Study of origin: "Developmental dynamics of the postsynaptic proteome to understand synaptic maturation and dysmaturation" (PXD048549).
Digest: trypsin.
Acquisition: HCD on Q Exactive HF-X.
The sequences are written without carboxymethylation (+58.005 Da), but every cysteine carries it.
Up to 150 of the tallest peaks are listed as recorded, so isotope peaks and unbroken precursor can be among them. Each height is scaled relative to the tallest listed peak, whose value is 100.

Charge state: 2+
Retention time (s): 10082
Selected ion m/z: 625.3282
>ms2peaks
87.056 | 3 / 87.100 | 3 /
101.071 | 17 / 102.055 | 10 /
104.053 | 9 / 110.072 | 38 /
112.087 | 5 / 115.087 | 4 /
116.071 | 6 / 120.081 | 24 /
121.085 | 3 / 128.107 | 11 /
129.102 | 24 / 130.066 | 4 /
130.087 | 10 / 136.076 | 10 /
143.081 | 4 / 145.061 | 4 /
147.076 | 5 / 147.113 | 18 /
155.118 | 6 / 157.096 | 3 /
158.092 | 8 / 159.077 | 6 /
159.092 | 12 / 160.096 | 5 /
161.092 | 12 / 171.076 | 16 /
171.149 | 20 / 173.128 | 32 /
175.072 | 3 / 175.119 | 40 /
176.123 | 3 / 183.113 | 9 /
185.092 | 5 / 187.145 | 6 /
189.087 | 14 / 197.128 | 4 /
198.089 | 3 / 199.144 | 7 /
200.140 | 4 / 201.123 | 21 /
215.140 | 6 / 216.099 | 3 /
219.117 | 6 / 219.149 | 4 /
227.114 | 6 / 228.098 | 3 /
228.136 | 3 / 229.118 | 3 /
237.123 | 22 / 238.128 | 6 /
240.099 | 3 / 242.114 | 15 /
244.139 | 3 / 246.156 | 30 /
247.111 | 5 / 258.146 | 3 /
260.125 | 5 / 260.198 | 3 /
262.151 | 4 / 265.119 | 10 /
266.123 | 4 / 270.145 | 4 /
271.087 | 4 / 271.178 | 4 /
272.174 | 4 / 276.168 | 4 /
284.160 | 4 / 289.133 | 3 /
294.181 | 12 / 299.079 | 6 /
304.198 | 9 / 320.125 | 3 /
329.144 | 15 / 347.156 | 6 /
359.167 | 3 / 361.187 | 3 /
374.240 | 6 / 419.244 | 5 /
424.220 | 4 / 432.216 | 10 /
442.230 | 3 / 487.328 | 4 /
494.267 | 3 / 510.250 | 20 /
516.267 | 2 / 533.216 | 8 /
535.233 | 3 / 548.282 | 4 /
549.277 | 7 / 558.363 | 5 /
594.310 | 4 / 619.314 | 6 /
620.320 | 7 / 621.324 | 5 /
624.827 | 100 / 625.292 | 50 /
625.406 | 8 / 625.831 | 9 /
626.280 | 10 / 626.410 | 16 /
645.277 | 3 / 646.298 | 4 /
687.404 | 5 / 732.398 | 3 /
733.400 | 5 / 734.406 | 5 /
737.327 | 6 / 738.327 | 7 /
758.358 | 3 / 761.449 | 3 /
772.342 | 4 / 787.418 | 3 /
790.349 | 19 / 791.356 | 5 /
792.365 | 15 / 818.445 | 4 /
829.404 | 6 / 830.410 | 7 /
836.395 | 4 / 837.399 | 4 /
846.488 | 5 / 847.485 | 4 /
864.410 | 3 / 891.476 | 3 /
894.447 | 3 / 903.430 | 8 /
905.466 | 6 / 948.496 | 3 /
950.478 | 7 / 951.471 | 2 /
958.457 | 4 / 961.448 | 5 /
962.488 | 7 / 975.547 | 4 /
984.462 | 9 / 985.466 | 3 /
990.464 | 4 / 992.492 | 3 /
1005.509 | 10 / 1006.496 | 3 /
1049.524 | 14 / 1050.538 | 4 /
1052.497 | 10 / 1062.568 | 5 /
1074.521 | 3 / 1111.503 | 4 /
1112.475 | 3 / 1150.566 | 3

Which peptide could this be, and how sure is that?
VTSGSMEALNLK
P(correct): 99%

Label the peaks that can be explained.
173.128 → a2+
129.102 → y1-H2O+
201.123 → b2+
147.113 → y1+
1049.524 → y10+
102.055 → imm(E)
130.087 → y1-NH3+
432.216 → b5+
183.113 → b2-H2O+
104.053 → imm(M)
962.488 → y9+
905.466 → y8+
374.240 → y3+
687.404 → y6+
558.363 → y5+
487.328 → y4+
818.445 → y7+
270.145 → b3-H2O+
990.464 → b10+
260.198 → y2+
1150.566 → y11+
87.056 → imm(N)
516.267 → y10-H2O++
Probably co-isolated: M[Oxidation]VNHFIAEFK, charge 2, m/z 626.31; its peaks: b2+ 247.111, y2+ 294.181, b5+ 645.277, b7+ 829.404, y7+ 891.476, y8+ 1005.509